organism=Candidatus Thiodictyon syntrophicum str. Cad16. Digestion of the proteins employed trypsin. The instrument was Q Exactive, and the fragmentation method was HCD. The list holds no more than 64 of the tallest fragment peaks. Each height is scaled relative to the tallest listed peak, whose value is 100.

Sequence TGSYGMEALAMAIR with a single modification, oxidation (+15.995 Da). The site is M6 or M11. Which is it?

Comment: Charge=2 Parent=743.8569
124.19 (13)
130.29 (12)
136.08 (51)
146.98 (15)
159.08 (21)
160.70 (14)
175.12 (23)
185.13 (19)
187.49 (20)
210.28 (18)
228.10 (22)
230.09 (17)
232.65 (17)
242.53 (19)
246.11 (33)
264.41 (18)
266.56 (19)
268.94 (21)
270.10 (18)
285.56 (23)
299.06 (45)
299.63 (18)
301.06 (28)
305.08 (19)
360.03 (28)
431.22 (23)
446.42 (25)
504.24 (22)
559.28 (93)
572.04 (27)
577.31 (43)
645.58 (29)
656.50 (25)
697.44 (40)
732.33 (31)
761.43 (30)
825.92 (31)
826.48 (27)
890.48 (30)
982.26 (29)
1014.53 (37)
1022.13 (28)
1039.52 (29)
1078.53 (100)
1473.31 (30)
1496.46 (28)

Fits M11, not M6: y5 at 577.31, y7 at 761.43 and y8 at 890.48. The site of modification is M11; the peptide is TGSYGMEALAM[+15.9949]AIR.

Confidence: 0.99
What each peak is: 175.12 = y1; 577.31 = y5; 761.43 = y7; 890.48 = y8; 1078.53 = y10; 159.08 = b2; 246.11 = b3; 697.44 = y7-CH4SO; 826.48 = y8-CH4SO; 1014.53 = y10-CH4SO; 228.10 = b3-H2O; 136.08 = Imm-Y